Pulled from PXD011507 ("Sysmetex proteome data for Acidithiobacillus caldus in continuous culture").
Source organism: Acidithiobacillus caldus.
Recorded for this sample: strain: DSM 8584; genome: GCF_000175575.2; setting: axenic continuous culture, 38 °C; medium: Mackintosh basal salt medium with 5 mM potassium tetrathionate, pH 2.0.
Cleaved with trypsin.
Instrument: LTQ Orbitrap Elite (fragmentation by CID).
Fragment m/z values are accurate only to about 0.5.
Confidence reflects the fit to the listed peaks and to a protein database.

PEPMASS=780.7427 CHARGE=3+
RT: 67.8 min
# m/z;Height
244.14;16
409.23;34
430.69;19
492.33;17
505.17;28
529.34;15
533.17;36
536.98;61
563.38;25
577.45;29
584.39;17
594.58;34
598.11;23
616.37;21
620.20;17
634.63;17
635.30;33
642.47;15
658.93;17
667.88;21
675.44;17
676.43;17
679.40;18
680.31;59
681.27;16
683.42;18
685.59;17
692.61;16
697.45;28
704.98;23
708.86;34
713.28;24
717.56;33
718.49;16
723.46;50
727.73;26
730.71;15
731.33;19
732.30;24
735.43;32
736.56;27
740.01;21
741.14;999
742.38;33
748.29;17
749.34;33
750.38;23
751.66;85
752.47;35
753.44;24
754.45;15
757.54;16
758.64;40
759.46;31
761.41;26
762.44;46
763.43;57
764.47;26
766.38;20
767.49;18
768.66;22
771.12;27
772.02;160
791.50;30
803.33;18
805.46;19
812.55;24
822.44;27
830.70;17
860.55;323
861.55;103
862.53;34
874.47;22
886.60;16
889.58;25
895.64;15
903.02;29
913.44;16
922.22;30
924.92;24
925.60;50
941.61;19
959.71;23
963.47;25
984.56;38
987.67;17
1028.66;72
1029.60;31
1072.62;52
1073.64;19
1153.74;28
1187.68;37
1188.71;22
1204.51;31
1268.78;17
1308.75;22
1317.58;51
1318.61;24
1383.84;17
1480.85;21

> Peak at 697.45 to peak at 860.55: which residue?
Gap of 163.10 observed, consistent with residue mass 163.06 for tyrosine (Y).

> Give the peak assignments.
536.98 (y10++), 563.38 (y5), 577.45 (b10++), 594.58 (y11++), 697.45 (b6), 740.01 (b13++), 741.14 (y14++), 791.50 (y7), 822.44 (y15++), 860.55 (b7), 861.55 (b7 isotope), 889.58 (b16++), 1028.66 (y19++), 1072.62 (y10), 1073.64 (y10 isotope), 1153.74 (b10), 1187.68 (y11), 1188.71 (y11 isotope), 1480.85 (y14)

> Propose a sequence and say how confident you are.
{"RQGLELYPPVDPLADLASEEK": 0.99}

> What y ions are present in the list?
y5, y7, y10, y11, y14, y15 and y19.

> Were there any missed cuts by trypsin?
1 missed: after R1.

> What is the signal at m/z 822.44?
The ion observed at m/z 822.44 is y15++. It represents the last 15 residues (YPPVDPLADLASEEK), charge 2+.

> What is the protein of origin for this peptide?
Metalloprotease TldD (tldD, A0A1E7YRI2), residues 117 to 137.